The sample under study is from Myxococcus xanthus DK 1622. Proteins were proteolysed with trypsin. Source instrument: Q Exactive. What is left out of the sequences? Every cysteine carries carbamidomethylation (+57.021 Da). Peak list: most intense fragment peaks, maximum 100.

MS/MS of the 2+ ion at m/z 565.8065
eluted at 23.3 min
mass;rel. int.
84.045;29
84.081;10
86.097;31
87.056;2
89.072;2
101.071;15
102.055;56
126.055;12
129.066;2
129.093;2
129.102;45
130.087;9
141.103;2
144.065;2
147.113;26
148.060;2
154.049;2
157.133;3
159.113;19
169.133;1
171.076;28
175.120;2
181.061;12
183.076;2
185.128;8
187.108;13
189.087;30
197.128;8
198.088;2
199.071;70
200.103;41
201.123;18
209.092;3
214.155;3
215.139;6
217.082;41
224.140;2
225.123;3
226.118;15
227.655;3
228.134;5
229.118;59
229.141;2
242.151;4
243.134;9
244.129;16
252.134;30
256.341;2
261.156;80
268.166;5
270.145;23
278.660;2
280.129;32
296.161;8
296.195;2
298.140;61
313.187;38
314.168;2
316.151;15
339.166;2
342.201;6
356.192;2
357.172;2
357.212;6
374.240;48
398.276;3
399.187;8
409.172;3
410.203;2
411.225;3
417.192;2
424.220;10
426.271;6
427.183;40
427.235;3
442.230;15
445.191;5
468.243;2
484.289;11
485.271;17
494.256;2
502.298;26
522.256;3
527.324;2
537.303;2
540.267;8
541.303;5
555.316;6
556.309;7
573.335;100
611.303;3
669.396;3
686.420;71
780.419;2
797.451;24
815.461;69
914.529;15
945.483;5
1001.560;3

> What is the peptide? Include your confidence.
- ESVELAQINK [very high, 99%]

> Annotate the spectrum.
{"573.335": "y5", "261.156": "y2", "686.420": "y6", "199.071": "b2-18", "815.461": "y7", "298.140": "b3-18", "229.118": "int VE", "102.055": "a1", "374.240": "y3", "129.102": "y1-18", "200.103": "int AQ", "217.082": "b2", "427.183": "b4-18", "313.187": "int LAQ", "86.097": "imm L/I", "189.087": "a2", "84.045": "imm E-18", "502.298": "y4", "147.113": "y1", "797.451": "y7-18", "159.113": "int SV-28", "201.123": "int VE-28", "485.271": "y4-17", "244.129": "y2-17", "914.529": "y8", "442.230": "int ELAQ", "101.071": "imm Q", "316.151": "b3", "187.108": "int SV", "484.289": "y4-18", "84.081": "imm K-17", "130.087": "y1-17", "243.134": "int EL", "540.267": "b5-18", "185.128": "int LA", "556.309": "y5-17", "342.201": "int VEL", "215.139": "int EL-28", "357.212": "y3-17", "426.271": "int LAQI", "228.134": "int IN", "445.191": "b4", "242.151": "int QI", "157.133": "int LA-28", "214.155": "int QI-28", "1001.560": "y9", "611.303": "b6-18", "225.123": "int EL-18", "669.396": "y6-17", "87.056": "imm N", "278.660": "y5-17^2+", "356.192": "int QIN"}

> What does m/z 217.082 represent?
The ion at m/z 217.082 is b2, corresponding to the first 2 residues (ES), charge 1+.